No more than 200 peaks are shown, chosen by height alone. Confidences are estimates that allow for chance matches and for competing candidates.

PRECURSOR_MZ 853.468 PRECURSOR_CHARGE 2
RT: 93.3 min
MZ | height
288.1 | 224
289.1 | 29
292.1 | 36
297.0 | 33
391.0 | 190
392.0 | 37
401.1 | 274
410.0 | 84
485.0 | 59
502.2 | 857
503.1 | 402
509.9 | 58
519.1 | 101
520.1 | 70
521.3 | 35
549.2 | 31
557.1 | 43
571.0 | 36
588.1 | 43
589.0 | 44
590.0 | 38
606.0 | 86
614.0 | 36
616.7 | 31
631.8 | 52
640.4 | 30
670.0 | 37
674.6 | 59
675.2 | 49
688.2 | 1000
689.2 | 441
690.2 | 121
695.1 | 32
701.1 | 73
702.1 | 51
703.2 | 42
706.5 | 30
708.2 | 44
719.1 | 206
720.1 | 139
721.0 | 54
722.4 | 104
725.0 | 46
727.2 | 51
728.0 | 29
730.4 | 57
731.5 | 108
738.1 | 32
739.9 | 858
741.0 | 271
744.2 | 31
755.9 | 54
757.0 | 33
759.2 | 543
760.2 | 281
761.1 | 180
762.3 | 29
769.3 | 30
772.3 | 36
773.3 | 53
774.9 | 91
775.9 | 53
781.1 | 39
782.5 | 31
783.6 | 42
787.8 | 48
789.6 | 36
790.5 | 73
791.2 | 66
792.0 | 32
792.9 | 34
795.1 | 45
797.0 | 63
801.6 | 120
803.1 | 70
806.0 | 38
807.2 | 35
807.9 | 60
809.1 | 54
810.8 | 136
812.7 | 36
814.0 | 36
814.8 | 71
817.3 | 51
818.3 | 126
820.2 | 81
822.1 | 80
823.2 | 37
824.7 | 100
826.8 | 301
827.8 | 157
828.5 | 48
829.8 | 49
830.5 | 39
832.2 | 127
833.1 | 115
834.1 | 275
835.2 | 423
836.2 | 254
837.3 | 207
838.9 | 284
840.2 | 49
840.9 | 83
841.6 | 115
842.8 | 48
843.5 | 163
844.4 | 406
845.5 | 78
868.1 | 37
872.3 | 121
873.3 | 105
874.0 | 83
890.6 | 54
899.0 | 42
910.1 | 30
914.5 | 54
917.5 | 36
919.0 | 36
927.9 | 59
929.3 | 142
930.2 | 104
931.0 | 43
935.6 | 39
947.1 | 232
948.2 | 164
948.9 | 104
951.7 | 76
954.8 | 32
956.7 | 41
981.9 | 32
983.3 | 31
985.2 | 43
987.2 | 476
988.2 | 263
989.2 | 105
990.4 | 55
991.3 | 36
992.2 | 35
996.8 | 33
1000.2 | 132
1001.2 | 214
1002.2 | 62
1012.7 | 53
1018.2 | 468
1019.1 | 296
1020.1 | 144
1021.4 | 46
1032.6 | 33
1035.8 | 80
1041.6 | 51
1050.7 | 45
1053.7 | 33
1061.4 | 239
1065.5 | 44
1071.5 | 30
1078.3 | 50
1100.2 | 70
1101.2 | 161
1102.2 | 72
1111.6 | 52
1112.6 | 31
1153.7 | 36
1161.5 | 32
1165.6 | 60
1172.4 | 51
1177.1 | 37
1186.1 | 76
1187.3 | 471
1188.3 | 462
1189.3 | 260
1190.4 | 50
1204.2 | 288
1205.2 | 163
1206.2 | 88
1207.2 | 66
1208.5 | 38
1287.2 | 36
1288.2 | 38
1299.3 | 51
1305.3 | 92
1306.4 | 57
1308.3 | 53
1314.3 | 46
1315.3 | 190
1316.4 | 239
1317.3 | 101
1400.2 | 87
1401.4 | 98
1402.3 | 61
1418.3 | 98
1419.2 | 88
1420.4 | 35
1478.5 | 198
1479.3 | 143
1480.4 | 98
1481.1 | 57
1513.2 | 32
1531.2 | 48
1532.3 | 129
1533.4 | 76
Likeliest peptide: NIYQSLDLAWTLLR (0.99)
PTMs: none
Formula: C79H124N20O22
Monoisotopic mass: 1704.9199 Da
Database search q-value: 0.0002
Precursor neutral mass: 1704.921 Da
Marked peaks:
ion	m/z
y2	288.1
b3	391.0
b3 iso1	392.0
y3	401.1
y4	502.2
b4	519.1
b5-18	588.1
b5-17	589.0
b5	606.0
y5	688.2
y5 iso1	689.2
b6-18	701.1
b6	719.1
y12^2	739.9
y6	759.2
y6 iso1	760.2
b7	834.1
p-18^2	844.4
y7	872.3
b8-18	929.3
b8-18 iso1	930.2
b8	947.1
b8 iso1	948.2
y8	987.2
y8 iso1	988.2
b9-18	1000.2
b9-17	1001.2
b9-17 iso1	1002.2
b9	1018.2
b9 iso1	1019.1
y10	1187.3
b10	1204.2
b10 iso1	1205.2
b11	1305.3
b11 iso1	1306.4
y11	1315.3
b12-17	1401.4
b12-17 iso1	1402.3
b12	1418.3
b12 iso1	1419.2
y12	1478.5
y12 iso1	1479.3

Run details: Cleavage enzyme: trypsin. Fragmentation = CID. Fragment masses are of low resolution, good to about 0.5 m/z.